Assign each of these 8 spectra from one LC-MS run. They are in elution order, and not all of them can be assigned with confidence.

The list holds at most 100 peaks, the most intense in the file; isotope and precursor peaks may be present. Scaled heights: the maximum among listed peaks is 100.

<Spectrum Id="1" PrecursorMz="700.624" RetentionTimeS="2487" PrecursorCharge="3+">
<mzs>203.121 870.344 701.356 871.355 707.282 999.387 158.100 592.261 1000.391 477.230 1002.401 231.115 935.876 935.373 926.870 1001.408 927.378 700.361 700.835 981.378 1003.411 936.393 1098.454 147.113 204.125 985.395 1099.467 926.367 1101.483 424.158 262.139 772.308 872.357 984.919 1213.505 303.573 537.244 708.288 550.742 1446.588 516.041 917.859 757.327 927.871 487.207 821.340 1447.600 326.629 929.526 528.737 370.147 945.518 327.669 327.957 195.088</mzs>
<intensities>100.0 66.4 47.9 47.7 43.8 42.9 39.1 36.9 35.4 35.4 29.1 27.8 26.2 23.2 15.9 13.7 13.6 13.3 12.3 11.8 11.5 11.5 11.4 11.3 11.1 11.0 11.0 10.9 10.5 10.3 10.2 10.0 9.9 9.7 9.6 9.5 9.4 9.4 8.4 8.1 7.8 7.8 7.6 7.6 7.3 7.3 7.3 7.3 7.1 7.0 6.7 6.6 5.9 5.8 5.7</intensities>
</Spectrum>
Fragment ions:
y1: 147.113
internal-GH: 195.088
a2: 203.121
a2 M+1: 204.125
b2: 231.115
y2: 262.139
internal-NN(deam)GH: 424.158
y4: 477.230
y5: 592.261
y6: 707.282
y6 M+1: 708.288
y7: 870.344
y16-H2O^2: 926.367
y16-NH3^2: 926.870
y16-NH3^2 M+1: 927.378
y16^2: 935.373
y16^2 M+1: 935.876
y8-H2O: 981.378
y17^2: 984.919
b9-NH3: 985.395
y8: 999.387
y8 M+1: 1000.391
b9: 1002.401
b9 M+1: 1003.411
y9: 1098.454
y9 M+1: 1099.467
b10: 1101.483
b11-NH3: 1213.505
y12: 1446.588
y12 M+1: 1447.600
Candidates: {"MVNN(deam)GHSFNVEYDDSQDK": "65%", "MVNNGHSFN(deam)VEYDDSQDK": "15%", "MVN(deam)NGHSFNVEYDDSQDK": "15%"}

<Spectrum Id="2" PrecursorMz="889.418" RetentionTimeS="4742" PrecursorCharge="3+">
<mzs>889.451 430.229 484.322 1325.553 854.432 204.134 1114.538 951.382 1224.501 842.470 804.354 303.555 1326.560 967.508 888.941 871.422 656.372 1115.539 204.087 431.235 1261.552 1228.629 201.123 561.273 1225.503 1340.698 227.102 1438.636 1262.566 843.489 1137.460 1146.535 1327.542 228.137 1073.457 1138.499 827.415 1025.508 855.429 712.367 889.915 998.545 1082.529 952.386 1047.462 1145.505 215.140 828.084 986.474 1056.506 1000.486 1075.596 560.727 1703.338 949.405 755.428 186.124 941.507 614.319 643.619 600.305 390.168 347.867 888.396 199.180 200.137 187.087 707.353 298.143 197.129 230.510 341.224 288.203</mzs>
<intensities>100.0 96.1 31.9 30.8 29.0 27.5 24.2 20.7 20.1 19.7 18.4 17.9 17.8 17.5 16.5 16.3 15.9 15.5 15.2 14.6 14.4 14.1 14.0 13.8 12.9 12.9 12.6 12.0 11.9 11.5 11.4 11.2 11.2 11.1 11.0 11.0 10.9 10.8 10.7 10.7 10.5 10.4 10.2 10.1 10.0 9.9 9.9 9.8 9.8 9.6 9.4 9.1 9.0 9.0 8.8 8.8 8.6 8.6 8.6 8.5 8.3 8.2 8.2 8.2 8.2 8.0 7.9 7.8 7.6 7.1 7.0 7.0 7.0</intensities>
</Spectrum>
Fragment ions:
y2-H2O: 186.124
a2: 201.123
y2: 204.134
y4: 430.229
y4 M+1: 431.235
y9-NH3^2: 560.727
y5: 561.273
b12^2: 614.319
b7: 712.367
y7: 804.354
y8: 951.382
y8 M+1: 952.386
b11: 1114.538
b11 M+1: 1115.539
y9: 1137.460
y10: 1224.501
y10 M+1: 1225.503
y11-CH4SO: 1261.552
y11-CH4SO M+1: 1262.566
y11: 1325.553
y11 M+1: 1326.560
b13: 1340.698
y12: 1438.636
Candidates: {"LDKPSGNSVSEIITSWM(ox)ENMPEGK as its M+1 isotope": "90%"}

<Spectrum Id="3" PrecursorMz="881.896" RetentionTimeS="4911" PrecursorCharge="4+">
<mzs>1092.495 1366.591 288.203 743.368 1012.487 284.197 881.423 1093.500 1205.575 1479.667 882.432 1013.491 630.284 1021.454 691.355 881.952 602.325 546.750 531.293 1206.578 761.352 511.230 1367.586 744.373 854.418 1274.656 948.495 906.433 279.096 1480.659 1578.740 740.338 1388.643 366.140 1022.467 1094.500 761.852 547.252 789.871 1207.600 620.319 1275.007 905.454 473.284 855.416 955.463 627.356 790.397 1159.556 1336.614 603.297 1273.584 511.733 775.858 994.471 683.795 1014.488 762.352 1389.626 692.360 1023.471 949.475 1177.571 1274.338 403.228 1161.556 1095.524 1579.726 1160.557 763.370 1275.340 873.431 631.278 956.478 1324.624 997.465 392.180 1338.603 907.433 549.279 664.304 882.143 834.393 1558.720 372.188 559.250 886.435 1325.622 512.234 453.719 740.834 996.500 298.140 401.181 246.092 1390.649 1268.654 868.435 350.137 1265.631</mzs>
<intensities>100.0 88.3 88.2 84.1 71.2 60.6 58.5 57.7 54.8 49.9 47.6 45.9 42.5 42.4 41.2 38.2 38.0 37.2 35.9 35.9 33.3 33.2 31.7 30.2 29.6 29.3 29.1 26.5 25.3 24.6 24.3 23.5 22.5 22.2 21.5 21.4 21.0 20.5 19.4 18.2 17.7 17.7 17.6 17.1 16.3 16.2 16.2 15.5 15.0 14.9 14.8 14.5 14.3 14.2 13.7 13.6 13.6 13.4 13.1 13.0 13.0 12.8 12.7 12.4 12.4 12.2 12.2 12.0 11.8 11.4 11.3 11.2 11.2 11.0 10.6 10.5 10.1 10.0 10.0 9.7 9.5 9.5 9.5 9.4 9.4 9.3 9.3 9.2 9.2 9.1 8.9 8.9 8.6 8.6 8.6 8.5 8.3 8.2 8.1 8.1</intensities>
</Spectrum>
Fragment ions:
internal-MN: 246.092
internal-YD: 279.096
y2: 288.203
internal-YDA: 350.137
b7^2: 372.188
internal-LYD: 392.180
b3: 401.181
b8^2: 453.719
y4: 473.284
b9^2: 511.230
b9^2 M+1: 511.733
b9^2 M+2: 512.234
b10^2: 546.750
b10^2 M+1: 547.252
b5: 559.250
b11^2: 603.297
y5: 620.319
y6-CH4SO: 627.356
b6: 630.284
y6: 691.355
y6 M+1: 692.360
b7: 743.368
b7 M+1: 744.373
b14^2: 761.352
b14^2 M+1: 761.852
b14^2 M+2: 762.352
b15^2: 789.871
y7: 854.418
y7 M+1: 855.416
b8: 906.433
b8 M+1: 907.433
y9-CH4SO: 948.495
y8: 955.463
y9-H2O: 994.471
y9: 1012.487
y9 M+1: 1013.491
y9 M+2: 1014.488
b9: 1021.454
b10: 1092.495
b10 M+1: 1093.500
b10 M+2: 1094.500
y10: 1159.556
y10 M+1: 1160.557
y10 M+2: 1161.556
b11: 1205.575
b11 M+1: 1206.578
y11: 1273.584
y12-CH4SO: 1324.624
y12-CH4SO M+1: 1325.622
b12: 1336.614
y12: 1388.643
y14: 1558.720
b15: 1578.740
Candidates: {"REDSAALYDAIMNAGQ(deam)EEGIDNFGTYAM(ox)NALR as its M+1 isotope": "35%", "REDSAALYDAIMNAGQEEGIDNFGTYAM(ox)NALR as its M+2 isotope": "35%", "REDSAALYDAIMNAGQEEGIDN(deam)FGTYAM(ox)NALR as its M+1 isotope": "15%"}

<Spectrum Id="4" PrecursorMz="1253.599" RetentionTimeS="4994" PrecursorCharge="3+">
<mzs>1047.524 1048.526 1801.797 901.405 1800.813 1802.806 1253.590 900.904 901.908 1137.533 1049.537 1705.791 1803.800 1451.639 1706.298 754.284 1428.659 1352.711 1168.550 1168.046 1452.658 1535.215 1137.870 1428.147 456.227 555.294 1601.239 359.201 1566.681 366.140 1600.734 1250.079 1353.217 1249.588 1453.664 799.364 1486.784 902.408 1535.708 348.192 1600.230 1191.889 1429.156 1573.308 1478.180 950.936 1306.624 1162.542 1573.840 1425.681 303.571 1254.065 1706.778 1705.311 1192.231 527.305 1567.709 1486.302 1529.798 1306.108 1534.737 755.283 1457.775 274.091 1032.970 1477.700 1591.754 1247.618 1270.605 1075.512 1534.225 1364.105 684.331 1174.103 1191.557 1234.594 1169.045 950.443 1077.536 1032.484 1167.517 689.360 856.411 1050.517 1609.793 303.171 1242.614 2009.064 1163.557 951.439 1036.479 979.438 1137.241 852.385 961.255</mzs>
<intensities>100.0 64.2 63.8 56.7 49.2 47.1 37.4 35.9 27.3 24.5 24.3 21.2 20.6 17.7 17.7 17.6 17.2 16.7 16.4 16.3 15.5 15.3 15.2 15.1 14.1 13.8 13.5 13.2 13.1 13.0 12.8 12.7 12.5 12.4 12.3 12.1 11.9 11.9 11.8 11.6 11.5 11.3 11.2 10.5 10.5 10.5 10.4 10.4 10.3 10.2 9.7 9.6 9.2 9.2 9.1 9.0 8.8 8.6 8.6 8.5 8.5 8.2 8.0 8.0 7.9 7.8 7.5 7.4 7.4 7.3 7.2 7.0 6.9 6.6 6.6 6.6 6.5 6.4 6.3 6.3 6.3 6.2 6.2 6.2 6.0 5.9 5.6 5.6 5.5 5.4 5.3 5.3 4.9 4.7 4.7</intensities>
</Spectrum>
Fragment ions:
b3: 348.192
internal-PLMN: 456.227
internal-PLMNV: 555.294
b6: 689.360
y16^2: 852.385
y17^2: 900.904
y17^2 M+1: 901.405
y17^2 M+2: 901.908
y17^2 M+3: 902.408
y18^2: 950.443
y18^2 M+1: 950.936
y18^2 M+2: 951.439
y10: 1047.524
y10 M+1: 1048.526
y10 M+2: 1049.537
y11: 1162.542
b11-NH3: 1242.614
y14: 1451.639
y28^2: 1534.225
y28^2 M+1: 1534.737
y15: 1566.681
y17: 1800.813
Candidates: {"ALYPLMNVEDLYGTLYVPHDGTMDPAGTC(pam)TSLAR as its M+3 isotope": "60%", "ALYPLMN(deam)VEDLYGTLYVPHDGTMDPAGTC(pam)TSLAR as its M+2 isotope": "25%"}

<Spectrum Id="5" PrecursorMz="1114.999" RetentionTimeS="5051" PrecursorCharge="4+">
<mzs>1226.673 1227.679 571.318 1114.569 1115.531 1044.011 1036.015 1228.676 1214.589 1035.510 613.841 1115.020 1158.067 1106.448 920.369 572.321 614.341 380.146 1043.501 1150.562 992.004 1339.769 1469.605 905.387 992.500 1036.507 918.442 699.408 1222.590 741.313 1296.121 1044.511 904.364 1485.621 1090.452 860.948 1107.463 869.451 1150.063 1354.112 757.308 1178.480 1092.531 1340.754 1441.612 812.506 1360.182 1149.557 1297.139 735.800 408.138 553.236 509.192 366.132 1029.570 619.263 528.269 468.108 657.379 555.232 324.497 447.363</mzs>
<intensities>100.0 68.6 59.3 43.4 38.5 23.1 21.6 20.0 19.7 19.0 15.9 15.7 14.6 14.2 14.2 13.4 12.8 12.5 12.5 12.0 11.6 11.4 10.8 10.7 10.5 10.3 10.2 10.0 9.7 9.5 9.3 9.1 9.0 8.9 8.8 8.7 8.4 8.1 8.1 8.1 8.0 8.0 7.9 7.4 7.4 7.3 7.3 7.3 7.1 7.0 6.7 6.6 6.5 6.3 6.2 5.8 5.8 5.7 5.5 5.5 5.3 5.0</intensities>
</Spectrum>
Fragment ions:
internal-SYE: 380.146
internal-DYE: 408.138
internal-PTSEL: 528.269
b5: 555.232
y5: 571.318
y5 M+1: 572.321
y11^2: 613.841
y11^2 M+1: 614.341
y6: 699.408
b6: 757.308
y7: 812.506
y15^2: 860.948
b7: 920.369
y17^2: 992.004
y17^2 M+1: 992.500
y18^2: 1035.510
y18^2 M+1: 1036.015
b8: 1106.448
y20^2: 1149.557
y20^2 M+1: 1150.063
y20^2 M+2: 1150.562
y11: 1226.673
y11 M+1: 1227.679
y11 M+2: 1228.676
y12: 1339.769
Candidates: {"TMGHQW(ox)YWSYEYTDYEDLSFDSYMIPTSELKPGELR as its M+3 isotope": "60%", "TM(ox)GHQWYWSYEYTDYEDLSFDSYMIPTSELKPGELR as its M+3 isotope": "20%", "TMGHQWYW(ox)SYEYTDYEDLSFDSYMIPTSELKPGELR as its M+3 isotope": "5%"}

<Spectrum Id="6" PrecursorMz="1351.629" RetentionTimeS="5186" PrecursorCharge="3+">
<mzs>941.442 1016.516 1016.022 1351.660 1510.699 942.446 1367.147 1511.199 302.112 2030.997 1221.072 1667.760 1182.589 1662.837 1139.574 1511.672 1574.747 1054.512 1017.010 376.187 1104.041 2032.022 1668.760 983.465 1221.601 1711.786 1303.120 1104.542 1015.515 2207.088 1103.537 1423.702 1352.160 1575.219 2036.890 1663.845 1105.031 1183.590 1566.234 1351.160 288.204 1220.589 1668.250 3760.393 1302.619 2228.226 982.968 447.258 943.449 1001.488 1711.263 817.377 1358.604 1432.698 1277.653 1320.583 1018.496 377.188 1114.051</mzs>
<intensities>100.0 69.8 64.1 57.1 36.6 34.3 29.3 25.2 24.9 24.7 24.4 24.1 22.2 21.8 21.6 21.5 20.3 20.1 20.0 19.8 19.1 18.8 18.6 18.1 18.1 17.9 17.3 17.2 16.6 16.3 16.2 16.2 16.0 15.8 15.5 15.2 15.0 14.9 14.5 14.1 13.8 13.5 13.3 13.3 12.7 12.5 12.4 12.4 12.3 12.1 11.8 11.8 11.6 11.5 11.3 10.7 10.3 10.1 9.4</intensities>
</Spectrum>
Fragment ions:
b2: 302.112
y9: 941.442
y9 M+1: 942.446
y9 M+2: 943.449
y19^2: 982.968
y19^2 M+1: 983.465
y20^2: 1018.496
y10: 1054.512
y22^2: 1103.537
y22^2 M+1: 1104.041
y22^2 M+2: 1104.542
y11: 1182.589
y11 M+1: 1183.590
y24^2: 1220.589
y12-H2O: 1277.653
y29-NH3^2: 1566.234
y29^2: 1574.747
y30^2: 1667.760
y30^2 M+1: 1668.250
y30^2 M+2: 1668.760
y31^2: 1711.263
Candidates: {"WDIDTSWQ(deam)C(pam)LEYYAGLAGSMAGEHIQLPGGSFGYTR as its M+1 isotope": "55%", "WDIDTSWQC(pam)LEYYAGLAGSMAGEHIQLPGGSFGYTR as its M+2 isotope": "35%"}

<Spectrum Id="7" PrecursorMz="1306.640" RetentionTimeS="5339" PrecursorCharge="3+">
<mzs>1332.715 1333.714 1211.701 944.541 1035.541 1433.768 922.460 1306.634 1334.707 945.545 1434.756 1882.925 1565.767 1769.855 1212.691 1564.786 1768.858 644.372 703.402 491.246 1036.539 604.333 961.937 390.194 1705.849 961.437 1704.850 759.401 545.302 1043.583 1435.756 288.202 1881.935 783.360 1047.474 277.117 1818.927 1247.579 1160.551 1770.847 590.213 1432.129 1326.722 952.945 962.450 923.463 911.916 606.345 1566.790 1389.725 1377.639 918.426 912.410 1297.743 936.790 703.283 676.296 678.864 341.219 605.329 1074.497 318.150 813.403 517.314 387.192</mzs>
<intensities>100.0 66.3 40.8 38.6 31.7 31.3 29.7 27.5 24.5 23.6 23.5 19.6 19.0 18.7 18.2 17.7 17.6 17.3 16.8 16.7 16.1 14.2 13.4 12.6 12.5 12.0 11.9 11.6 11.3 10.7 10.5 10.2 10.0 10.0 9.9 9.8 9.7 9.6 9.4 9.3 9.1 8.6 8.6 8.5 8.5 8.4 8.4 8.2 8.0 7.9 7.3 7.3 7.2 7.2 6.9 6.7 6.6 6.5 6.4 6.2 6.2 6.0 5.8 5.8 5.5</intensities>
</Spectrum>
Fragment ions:
internal-FE: 277.117
y2: 288.202
internal-LGM(ox): 318.150
internal-QVI: 341.219
internal-VLYD: 491.246
y4: 545.302
b5: 590.213
y5: 644.372
b6: 703.283
y6: 759.401
b14^2: 783.360
b16^2: 911.916
b16^2 M+1: 912.410
b8: 918.426
y7: 922.460
y7 M+1: 923.463
b17-NH3^2: 952.945
b17^2: 961.437
b17^2 M+1: 961.937
y8: 1035.541
y8 M+1: 1036.539
b9: 1047.474
b10: 1160.551
b11: 1247.579
y11: 1332.715
y11 M+1: 1333.714
y11 M+2: 1334.707
y12: 1433.768
y13: 1564.786
y15-CH4SO: 1704.850
y15-CH4SO M+1: 1705.849
y15: 1768.858
y15 M+1: 1769.855
y15 M+2: 1770.847
y16: 1881.935
y16 M+1: 1882.925
Candidates: {"DLMDDLKSELSGNFEQVILGM(ox)MTPTVLYDVQELR as its M+2 isotope": "80%", "DLMDDLKSELSGNFEQVILGMM(ox)TPTVLYDVQELR as its M+2 isotope": "20%"}

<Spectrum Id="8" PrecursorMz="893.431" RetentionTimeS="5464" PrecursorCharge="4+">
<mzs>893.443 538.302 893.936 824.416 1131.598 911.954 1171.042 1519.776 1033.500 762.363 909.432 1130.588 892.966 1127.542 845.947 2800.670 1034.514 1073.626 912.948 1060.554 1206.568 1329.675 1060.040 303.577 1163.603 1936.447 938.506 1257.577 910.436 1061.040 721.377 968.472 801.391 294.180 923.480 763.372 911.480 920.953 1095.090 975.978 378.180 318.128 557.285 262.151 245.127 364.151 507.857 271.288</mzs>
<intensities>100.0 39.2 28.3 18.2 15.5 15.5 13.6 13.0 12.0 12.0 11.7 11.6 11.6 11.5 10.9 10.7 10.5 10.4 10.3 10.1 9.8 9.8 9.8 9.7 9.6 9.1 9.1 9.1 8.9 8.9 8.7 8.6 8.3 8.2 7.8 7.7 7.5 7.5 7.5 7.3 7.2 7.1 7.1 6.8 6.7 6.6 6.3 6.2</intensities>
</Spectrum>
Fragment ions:
internal-PF: 245.127
y2: 294.180
b3: 364.151
y4: 538.302
y9-H2O^2: 557.285
b7: 762.363
b7 M+1: 763.372
y14^2: 845.947
b8: 909.432
b8 M+1: 910.436
y15^2: 911.480
y16^2: 975.978
y17^2: 1033.500
y19^2: 1127.542
y9: 1131.598
y20^2: 1171.042
y21^2: 1206.568
Candidates: {"YAEEVGIFFTASGMDEMAVEFLHELN(deam)VPFFK as its M+2 isotope": "80%", "YAEEVGIFFTASGMDEMAVEFLHELNVPFFK as its M+3 isotope": "5%"}

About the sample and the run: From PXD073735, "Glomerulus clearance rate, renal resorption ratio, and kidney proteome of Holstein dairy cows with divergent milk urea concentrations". Species of origin: Bos taurus. Recorded for this sample: strain: German Holstein; material: kidney cortex and medulla; medium: total mixed ration, 15% crude protein. The protease here was trypsin. Spectra were acquired on Q Exactive HF.